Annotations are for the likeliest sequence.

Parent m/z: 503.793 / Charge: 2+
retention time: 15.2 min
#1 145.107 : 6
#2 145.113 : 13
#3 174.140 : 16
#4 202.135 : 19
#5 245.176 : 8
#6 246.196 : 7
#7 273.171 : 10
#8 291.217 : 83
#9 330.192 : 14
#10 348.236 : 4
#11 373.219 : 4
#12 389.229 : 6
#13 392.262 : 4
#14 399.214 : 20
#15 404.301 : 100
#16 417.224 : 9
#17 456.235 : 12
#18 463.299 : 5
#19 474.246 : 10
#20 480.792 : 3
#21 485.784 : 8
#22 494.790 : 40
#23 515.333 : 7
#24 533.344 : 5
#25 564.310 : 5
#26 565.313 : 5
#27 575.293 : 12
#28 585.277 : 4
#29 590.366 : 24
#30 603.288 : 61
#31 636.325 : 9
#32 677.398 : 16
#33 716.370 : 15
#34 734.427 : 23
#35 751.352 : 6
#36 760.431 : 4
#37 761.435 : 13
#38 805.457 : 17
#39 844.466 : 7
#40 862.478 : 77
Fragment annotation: 174.140 a1 | 202.135 b1 | 245.176 a2 | 273.171 b2 | 291.217 y1 | 330.192 b3 | 389.229 a4 | 399.214 b4-H2O | 404.301 y2 | 417.224 b4 | 456.235 b5-H2O | 474.246 b5 | 494.790 precursor-H2O 2+ | 515.333 y3-H2O | 533.344 y3 | 575.293 a6 | 585.277 b6-H2O | 590.366 y4 | 603.288 b6 | 677.398 y5 | 716.370 b7 | 734.427 y6 | 805.457 y7
Proposed peptides:
1. (+144.10)-GAGSGELK(+144.10), 99%
Modified residues: an iTRAQ 4-plex tag on the N-terminus and an iTRAQ 4-plex tag on K8
Elemental formula: C37[13C]6H75N11[15N]2O14
Share of listed intensity explained: 75%
Bond coverage: 7 of 7
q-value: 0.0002
Precursor neutral mass: 1005.571 Da

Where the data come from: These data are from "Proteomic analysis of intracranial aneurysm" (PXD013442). Derived from Homo sapiens. Recorded for this sample: material: brain vessel tissue; groups in itraq mix: control and three intracranial aneurysm subgroups (pooled). Proteolytic enzyme: trypsin. The peptide ions were fragmented by HCD; the mass spectrometer was LTQ Orbitrap.